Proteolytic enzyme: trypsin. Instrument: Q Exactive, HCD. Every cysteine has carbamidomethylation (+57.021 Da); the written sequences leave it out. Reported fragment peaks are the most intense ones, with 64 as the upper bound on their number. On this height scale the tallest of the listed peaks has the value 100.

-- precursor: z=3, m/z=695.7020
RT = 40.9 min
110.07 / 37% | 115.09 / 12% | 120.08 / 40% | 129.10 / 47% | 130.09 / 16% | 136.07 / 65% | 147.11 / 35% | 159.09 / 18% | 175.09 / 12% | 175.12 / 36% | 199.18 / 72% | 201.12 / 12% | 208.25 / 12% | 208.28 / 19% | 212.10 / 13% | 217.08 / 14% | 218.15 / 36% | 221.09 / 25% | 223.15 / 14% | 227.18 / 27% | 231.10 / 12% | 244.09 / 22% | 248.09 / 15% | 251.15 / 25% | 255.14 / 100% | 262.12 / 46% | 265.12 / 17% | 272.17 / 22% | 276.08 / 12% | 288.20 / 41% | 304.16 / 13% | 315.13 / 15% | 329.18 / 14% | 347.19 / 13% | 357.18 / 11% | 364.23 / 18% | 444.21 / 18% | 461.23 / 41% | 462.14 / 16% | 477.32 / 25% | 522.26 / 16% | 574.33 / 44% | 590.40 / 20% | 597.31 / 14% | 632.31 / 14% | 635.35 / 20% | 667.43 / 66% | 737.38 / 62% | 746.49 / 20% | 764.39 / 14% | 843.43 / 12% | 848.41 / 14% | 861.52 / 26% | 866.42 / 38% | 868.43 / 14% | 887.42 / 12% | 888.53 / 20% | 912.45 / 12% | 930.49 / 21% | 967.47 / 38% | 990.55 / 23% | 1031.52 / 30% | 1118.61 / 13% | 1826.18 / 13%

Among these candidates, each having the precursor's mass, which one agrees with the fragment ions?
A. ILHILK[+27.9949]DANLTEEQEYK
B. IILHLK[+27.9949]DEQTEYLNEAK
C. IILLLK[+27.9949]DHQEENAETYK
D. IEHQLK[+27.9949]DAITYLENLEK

B

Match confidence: 90%
Fragment assignments: 199.18 -> a(2); 136.07 -> Imm-Y; 737.38 -> y(6); 129.10 -> y(1)-H2O; 574.33 -> y(5); 461.23 -> y(4); 866.42 -> y(7); 967.47 -> y(8); 110.07 -> Imm-H; 218.15 -> y(2); 147.11 -> y(1); 227.18 -> b(2); 861.52 -> b(7); 477.32 -> b(4); 251.15 -> internal LH; 990.55 -> b(8); 244.09 -> internal NE; 590.40 -> b(5); 746.49 -> b(6); 364.23 -> internal ILH; 444.21 -> y(4)-NH3; 522.26 -> internal HLK[+27.9949]D; 130.09 -> y(1)-NH3; 315.13 -> internal NEA; 848.41 -> y(7)-H2O; 329.18 -> y(3)-H2O; 223.15 -> internal LH-CO; 1118.61 -> b(9); 347.19 -> y(3); 201.12 -> y(2)-NH3; 231.10 -> internal TE